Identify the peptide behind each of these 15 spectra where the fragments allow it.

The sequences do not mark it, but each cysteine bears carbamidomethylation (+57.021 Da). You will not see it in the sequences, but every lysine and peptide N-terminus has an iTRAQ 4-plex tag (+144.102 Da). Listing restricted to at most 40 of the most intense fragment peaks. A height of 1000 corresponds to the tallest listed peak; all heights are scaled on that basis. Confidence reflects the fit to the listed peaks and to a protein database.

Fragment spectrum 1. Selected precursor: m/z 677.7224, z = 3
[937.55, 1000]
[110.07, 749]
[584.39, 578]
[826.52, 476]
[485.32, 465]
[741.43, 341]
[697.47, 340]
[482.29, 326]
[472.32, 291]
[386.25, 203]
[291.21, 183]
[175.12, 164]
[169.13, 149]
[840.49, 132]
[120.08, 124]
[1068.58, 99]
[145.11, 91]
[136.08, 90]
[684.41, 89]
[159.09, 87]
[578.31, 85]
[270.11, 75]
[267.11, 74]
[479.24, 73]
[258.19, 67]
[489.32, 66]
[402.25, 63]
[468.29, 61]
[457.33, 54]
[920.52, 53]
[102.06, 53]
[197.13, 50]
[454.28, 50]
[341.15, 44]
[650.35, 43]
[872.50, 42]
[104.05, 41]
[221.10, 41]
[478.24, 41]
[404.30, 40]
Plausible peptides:
1. LQVVLEHMPVGPDAILR, probability 99%
Monoisotopic mass: 2030.1469 Da; Explained intensity: 86%; Bonds covered: 13 of 16; Species: Mus musculus; Order taken from the database: P12-D13, A14-L16
Labelled peaks: 102.06 immonium E | 104.05 immonium M | 110.07 immonium H | 145.11 tag ion | 169.13 internal-PV-CO | 175.12 y1 | 197.13 internal-PV | 258.19 b1 | 267.11 internal-EH | 270.11 internal-GPD | 341.15 internal-GPDA | 386.25 b2 | 457.33 a3 | 468.29 b3-NH3 | 472.32 y4 | 482.29 b7^2 | 485.32 b3 | 584.39 b4 | 684.41 y6 | 697.47 b5 | 741.43 y7 | 826.52 b6 | 840.49 y8 | 920.52 y9-NH3 | 937.55 y9 | 1068.58 y10

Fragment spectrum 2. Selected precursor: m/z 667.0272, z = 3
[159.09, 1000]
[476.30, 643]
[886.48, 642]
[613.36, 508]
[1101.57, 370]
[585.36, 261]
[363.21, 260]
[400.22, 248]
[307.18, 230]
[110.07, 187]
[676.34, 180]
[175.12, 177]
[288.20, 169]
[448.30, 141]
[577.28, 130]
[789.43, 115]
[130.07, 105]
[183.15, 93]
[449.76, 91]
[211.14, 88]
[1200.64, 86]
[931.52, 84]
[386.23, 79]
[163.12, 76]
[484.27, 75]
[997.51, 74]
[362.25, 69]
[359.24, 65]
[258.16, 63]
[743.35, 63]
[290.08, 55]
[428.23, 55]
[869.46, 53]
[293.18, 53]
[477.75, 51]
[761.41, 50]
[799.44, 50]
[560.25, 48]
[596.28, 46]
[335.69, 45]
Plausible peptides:
1. AFIHWVSQPLVCEIR, probability 99%
Monoisotopic mass: 1998.0631 Da; Explained intensity: 87%; Bonds covered: 11 of 14; Species: Mus musculus; Order taken from the database: A1-F2, S7-Q8, C12-E13
Labelled peaks: 110.07 immonium H | 159.09 immonium W | 175.12 y1 | 183.15 internal-PL-CO | 211.14 internal-PL | 288.20 y2 | 290.08 internal-CE | 307.18 b4^2 | 363.21 b2 | 400.22 b5^2 | 448.30 a3 | 449.76 b6^2 | 476.30 b3 | 484.27 b7-H2O^2 | 560.25 y4-NH3 | 577.28 y4 | 585.36 a4 | 613.36 b4 | 676.34 y5 | 789.43 y6 | 799.44 b5 | 869.46 y7-NH3 | 886.48 y7 | 997.51 y8-NH3 | 1101.57 y9 | 1200.64 y10

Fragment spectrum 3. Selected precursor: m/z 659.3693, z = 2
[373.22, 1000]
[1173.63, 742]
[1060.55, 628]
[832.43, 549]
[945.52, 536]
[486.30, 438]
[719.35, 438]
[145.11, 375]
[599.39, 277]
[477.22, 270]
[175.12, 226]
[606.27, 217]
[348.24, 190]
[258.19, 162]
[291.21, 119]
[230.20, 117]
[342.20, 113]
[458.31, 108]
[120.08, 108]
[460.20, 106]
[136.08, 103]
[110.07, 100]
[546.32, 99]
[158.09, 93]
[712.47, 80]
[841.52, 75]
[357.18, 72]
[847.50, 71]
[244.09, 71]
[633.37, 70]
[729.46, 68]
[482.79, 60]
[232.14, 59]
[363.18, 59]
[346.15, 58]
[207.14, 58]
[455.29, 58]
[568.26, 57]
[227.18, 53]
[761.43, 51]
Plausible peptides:
1. LDILLENMGR, probability 99%
Monoisotopic mass: 1316.7244 Da; Explained intensity: 77%; Bonds covered: 9 of 9; Species: Mus musculus; Order taken from the database: none
Labelled peaks: 145.11 tag ion | 158.09 y1-NH3 | 175.12 y1 | 227.18 internal-IL | 230.20 a1 | 232.14 y2 | 244.09 internal-EN | 258.19 b1 | 342.20 internal-DIL | 346.15 y3-NH3 | 357.18 internal-LEN | 363.18 y3 | 373.22 b2 | 455.29 internal-DILL | 458.31 a3 | 460.20 y4-NH3 | 477.22 y4 | 486.30 b3 | 599.39 b4 | 606.27 y5 | 712.47 b5 | 719.35 y6 | 832.43 y7 | 841.52 b6 | 945.52 y8 | 1060.55 y9

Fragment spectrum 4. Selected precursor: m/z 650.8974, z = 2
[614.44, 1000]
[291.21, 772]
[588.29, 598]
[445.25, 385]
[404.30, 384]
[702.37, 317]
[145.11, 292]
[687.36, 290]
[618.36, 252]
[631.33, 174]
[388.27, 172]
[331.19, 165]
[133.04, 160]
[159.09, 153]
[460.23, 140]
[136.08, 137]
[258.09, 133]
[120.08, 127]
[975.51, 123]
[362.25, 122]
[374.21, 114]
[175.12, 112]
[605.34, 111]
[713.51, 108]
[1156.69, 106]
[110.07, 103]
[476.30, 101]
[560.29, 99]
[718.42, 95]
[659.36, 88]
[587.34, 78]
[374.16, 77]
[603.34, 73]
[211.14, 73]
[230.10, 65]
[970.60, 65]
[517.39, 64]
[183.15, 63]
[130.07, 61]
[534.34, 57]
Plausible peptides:
1. WEQVPLIK, probability 99%
Monoisotopic mass: 1299.7794 Da; Explained intensity: 57%; Bonds covered: 7 of 7; Species: Mus musculus; Order taken from the database: none
Labelled peaks: 145.11 tag ion | 159.09 immonium W | 183.15 internal-PL-CO | 211.14 internal-PL | 291.21 y1 | 331.19 b1 | 404.30 y2 | 460.23 b2 | 517.39 y3 | 560.29 a3 | 588.29 b3 | 614.44 y4 | 659.36 a4 | 687.36 b4 | 713.51 y5 | 970.60 y7

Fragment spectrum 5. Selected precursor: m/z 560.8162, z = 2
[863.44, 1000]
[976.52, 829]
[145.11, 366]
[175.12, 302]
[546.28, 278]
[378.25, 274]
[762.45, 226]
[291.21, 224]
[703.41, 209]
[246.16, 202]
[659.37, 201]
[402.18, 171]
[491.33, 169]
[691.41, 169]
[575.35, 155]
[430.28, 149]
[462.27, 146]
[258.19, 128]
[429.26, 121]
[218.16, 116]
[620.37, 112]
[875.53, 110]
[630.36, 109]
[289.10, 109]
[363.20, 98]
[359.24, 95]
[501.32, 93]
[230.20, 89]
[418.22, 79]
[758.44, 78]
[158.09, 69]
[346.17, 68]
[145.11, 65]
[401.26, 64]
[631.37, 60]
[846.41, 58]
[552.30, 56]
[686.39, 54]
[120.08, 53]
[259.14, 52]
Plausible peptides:
1. ICQIVSTR, probability 99%
Monoisotopic mass: 1119.6192 Da; Explained intensity: 55%; Bonds covered: 6 of 7; Species: Mus musculus; Order taken from the database: S6-T7
Labelled peaks: 145.11 tag ion | 158.09 y1-NH3 | 175.12 y1 | 230.20 a1 | 258.19 b1 | 259.14 y2-NH3 | 289.10 internal-CQ | 346.17 y3-NH3 | 363.20 y3 | 402.18 internal-CQI | 418.22 b2 | 462.27 y4 | 546.28 b3 | 552.30 parent-NH3^2 | 575.35 y5 | 631.37 a4 | 659.37 b4 | 686.39 y6-NH3 | 703.41 y6 | 758.44 b5 | 846.41 y7-NH3 | 863.44 y7

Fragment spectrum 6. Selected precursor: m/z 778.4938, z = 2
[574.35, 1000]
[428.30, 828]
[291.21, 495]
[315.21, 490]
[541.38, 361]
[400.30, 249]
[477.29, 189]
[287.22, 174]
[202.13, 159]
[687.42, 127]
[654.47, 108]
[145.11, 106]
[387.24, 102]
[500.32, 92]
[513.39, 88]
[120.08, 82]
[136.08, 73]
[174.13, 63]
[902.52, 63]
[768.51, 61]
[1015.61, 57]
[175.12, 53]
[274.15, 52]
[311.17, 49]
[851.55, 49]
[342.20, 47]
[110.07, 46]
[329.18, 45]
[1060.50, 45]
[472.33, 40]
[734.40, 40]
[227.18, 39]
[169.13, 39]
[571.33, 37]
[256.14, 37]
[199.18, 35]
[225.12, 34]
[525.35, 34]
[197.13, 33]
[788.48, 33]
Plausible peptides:
1. GLLIINTLPWK, probability 99%
Monoisotopic mass: 1554.9741 Da; Explained intensity: 85%; Bonds covered: 10 of 10; Species: Mus musculus; Order taken from the database: none
Labelled peaks: 145.11 tag ion | 174.13 a1 | 199.18 internal-LL-CO | 202.13 b1 | 227.18 internal-LL | 287.22 a2 | 291.21 y1 | 311.17 internal-INT-H2O | 315.21 b2 | 329.18 internal-INT | 400.30 a3 | 428.30 b3 | 477.29 y2 | 513.39 a4 | 541.38 b4 | 574.35 y3 | 654.47 b5 | 687.42 y4 | 768.51 b6 | 788.48 y5 | 851.55 b7-H2O | 902.52 y6 | 1015.61 y7

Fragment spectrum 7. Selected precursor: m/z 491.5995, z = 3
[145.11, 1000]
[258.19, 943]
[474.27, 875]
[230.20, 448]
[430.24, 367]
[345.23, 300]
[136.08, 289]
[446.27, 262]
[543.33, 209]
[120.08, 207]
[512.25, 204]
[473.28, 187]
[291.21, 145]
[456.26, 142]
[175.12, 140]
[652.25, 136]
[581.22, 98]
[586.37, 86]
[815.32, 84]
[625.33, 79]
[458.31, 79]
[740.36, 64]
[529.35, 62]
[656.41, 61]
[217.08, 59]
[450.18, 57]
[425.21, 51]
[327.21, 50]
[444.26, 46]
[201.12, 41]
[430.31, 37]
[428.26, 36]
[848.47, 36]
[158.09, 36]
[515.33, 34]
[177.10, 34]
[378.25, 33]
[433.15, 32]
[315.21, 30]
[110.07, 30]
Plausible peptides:
1. VTIAGFDLSSYR, probability 99%
Monoisotopic mass: 1471.7793 Da; Explained intensity: 38%; Bonds covered: 9 of 11; Species: Mus musculus; Order taken from the database: V1-T2, S10-Y11
Labelled peaks: 120.08 immonium F | 136.08 immonium Y | 145.11 tag ion | 158.09 y1-NH3 | 175.12 y1 | 327.21 b2-H2O | 345.23 b2 | 425.21 y3 | 430.31 a3 | 458.31 b3 | 512.25 y4 | 529.35 b4 | 586.37 b5 | 625.33 y5 | 740.36 y6 | 848.47 b7

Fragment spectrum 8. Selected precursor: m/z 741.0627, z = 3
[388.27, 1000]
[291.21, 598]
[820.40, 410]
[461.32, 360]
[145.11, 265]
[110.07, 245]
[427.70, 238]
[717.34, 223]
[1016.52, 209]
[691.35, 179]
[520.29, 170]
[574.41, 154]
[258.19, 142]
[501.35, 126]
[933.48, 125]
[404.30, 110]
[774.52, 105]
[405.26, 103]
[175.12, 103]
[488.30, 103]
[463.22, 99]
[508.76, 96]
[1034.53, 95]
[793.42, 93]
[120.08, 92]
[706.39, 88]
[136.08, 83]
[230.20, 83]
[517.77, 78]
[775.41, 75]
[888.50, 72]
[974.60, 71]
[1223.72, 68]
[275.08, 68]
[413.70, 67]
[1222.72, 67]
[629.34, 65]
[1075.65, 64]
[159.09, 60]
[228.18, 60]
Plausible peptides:
1. FLDGNELTLADCNLLPK, probability 98%
Monoisotopic mass: 2220.1704 Da; Explained intensity: 53%; Bonds covered: 9 of 16; Species: Mus musculus; Order taken from the database: F1-L2, G4-N5, L9-L14
Labelled peaks: 120.08 immonium F | 145.11 tag ion | 275.08 internal-CN | 291.21 y1 | 388.27 y2 | 405.26 b2 | 501.35 y3 | 520.29 b3 | 691.35 b5 | 820.40 b6 | 933.48 b7 | 1016.52 b8-H2O | 1034.53 b8

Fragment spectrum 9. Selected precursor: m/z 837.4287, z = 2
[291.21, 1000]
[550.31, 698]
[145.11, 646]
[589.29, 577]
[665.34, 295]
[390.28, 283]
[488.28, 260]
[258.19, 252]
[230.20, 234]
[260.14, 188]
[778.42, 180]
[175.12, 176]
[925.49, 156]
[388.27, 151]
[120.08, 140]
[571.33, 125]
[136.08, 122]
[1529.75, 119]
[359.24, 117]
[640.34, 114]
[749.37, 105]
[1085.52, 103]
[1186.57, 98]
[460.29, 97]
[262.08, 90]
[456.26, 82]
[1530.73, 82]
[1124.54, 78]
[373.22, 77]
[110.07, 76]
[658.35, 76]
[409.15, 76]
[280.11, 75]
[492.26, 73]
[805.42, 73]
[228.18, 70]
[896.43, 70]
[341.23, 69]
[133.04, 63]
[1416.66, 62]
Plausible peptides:
1. LTETCFLDCVK, probability 99%
Monoisotopic mass: 1672.8408 Da; Explained intensity: 71%; Bonds covered: 10 of 10; Species: Mus musculus; Order taken from the database: none
Labelled peaks: 120.08 immonium F | 133.04 immonium C(cam) | 145.11 tag ion | 230.20 a1 | 258.19 b1 | 262.08 internal-TC | 291.21 y1 | 341.23 b2-H2O | 359.24 b2 | 390.28 y2 | 409.15 internal-TCF | 460.29 a3 | 488.28 b3 | 550.31 y3 | 571.33 b4-H2O | 665.34 y4 | 749.37 b5 | 778.42 y5 | 896.43 b6 | 925.49 y6 | 1085.52 y7 | 1124.54 b8 | 1186.57 y8 | 1416.66 y10

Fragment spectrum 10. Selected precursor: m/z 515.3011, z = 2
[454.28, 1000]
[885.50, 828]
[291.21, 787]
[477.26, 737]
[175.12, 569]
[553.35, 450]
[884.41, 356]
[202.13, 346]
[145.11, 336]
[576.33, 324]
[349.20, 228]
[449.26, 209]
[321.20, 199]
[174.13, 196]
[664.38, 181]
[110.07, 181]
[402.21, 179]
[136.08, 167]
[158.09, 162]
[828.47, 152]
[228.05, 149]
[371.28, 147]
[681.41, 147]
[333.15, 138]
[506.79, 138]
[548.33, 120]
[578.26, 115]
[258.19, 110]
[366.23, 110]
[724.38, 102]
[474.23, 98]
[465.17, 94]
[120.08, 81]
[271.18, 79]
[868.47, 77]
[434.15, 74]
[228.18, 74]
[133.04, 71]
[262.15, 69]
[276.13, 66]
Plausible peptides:
1. GAVYGFK, probability 45%
2. GEPRALSR, probability 10%
Labelled peaks for the leading candidate: 120.08 immonium F | 136.08 immonium Y | 145.11 tag ion | 174.13 a1 | 202.13 b1 | 291.21 y1 | 506.79 parent-NH3^2 | 828.47 y6

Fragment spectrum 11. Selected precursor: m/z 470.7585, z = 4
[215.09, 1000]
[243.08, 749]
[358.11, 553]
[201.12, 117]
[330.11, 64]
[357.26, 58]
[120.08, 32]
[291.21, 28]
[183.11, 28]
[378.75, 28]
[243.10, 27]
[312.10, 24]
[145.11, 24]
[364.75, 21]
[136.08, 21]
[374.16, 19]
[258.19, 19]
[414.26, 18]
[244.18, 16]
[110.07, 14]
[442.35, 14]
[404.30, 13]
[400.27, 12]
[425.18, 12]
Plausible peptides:
1. NDSVIVDTFHGLFK, probability 60%
Labelled peaks: 110.07 immonium H | 120.08 immonium F | 145.11 tag ion | 291.21 y1

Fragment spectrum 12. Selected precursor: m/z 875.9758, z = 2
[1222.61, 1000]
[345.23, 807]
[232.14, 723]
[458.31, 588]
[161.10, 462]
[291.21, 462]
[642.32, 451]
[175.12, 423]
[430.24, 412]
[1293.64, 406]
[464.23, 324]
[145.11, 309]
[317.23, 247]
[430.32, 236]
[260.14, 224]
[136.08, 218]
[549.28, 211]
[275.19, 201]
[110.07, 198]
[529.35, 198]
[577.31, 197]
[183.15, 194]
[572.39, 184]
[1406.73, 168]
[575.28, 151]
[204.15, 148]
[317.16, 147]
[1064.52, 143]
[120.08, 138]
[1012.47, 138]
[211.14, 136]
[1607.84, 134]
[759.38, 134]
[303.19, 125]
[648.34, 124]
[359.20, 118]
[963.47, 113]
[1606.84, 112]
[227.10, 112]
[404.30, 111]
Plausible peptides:
1. SILAPLYQCCIIR, probability 99%
Monoisotopic mass: 1749.9392 Da; Explained intensity: 54%; Bonds covered: 6 of 12; Species: Mus musculus; Order taken from the database: P5-L6, Y7-I12
Labelled peaks: 136.08 immonium Y | 145.11 tag ion | 175.12 y1 | 183.15 internal-PL-CO | 204.15 a1 | 211.14 internal-PL | 232.14 b1 | 317.23 a2 | 345.23 b2 | 430.32 a3 | 458.31 b3 | 529.35 b4 | 1012.47 y7 | 1222.61 y9 | 1293.64 y10 | 1406.73 y11

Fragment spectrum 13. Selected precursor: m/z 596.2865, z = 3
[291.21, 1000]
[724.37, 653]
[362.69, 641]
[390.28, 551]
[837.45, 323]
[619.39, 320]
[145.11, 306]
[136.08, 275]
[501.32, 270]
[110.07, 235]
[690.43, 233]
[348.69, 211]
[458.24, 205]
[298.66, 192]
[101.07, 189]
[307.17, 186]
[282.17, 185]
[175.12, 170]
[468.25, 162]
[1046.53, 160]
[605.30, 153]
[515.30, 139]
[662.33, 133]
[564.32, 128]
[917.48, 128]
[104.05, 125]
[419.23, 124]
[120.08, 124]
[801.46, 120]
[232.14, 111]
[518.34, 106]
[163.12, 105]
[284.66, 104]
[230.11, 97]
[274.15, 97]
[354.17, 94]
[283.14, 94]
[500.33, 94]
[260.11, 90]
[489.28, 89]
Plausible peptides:
1. LEQM(ox)YGSNVFPEGR, probability 90%
Monoisotopic mass: 1785.8478 Da; Explained intensity: 22%; Bonds covered: 6 of 13; Species: Mus musculus; Order taken from the database: L1-Q3, Y5-V9, P11-E12
Labelled peaks: 101.07 immonium Q | 104.05 immonium M | 120.08 immonium F | 136.08 immonium Y | 145.11 tag ion | 175.12 y1 | 232.14 y2 | 458.24 y4 | 515.30 b3 | 605.30 y5 | 662.33 b4

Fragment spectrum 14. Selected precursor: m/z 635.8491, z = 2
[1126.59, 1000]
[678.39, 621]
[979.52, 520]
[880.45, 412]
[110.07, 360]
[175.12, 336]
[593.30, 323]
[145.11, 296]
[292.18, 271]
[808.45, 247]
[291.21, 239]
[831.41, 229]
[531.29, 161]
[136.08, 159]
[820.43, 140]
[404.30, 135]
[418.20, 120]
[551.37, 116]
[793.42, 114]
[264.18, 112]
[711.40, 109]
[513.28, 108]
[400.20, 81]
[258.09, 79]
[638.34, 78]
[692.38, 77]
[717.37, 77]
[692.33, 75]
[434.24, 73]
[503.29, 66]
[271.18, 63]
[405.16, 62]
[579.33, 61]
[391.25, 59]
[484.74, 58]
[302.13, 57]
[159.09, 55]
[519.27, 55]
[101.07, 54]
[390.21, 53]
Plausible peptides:
1. FVSDVQYLR, probability 99%
Monoisotopic mass: 1269.6839 Da; Explained intensity: 51%; Bonds covered: 7 of 8; Species: Mus musculus; Order taken from the database: Y7-L8
Labelled peaks: 101.07 immonium Q | 136.08 immonium Y | 145.11 tag ion | 175.12 y1 | 264.18 a1 | 271.18 y2-NH3 | 292.18 b1 | 302.13 internal-VSD | 391.25 b2 | 434.24 y3-NH3 | 579.33 y4 | 593.30 b4 | 678.39 y5 | 692.38 b5 | 793.42 y6 | 820.43 b6 | 880.45 y7 | 979.52 y8

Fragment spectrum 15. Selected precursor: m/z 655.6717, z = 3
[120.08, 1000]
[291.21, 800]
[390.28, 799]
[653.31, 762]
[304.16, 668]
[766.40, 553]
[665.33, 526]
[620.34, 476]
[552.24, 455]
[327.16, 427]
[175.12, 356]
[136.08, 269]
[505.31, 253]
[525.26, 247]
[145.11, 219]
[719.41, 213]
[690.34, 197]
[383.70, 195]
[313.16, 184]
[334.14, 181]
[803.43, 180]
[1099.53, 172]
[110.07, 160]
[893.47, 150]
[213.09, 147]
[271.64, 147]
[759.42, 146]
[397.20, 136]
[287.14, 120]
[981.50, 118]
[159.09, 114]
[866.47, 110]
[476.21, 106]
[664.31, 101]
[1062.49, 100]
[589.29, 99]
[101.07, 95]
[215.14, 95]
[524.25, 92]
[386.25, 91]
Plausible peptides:
1. HDQQLFADFVDDVK, probability 99%
Monoisotopic mass: 1963.9883 Da; Explained intensity: 61%; Bonds covered: 11 of 13; Species: Mus musculus; Order taken from the database: H1-D2, F6-A7
Labelled peaks: 101.07 immonium Q | 110.07 immonium H | 120.08 immonium F | 145.11 tag ion | 291.21 y1 | 327.16 b4^2 | 334.14 internal-FAD | 383.70 b5^2 | 390.28 y2 | 397.20 b2 | 505.31 y3 | 525.26 b3 | 620.34 y4 | 653.31 b4 | 719.41 y5 | 766.40 b5 | 866.47 y6 | 981.50 y7 | 1099.53 b8

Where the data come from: The sample comes from Mus musculus. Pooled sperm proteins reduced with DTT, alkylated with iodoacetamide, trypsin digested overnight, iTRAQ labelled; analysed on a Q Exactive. The sample: material: sperm; itraq mix: Cmtm4 knockout and wild type. Peptides were generated by digestion with trypsin. Tandem mass spectra were obtained on Q Exactive.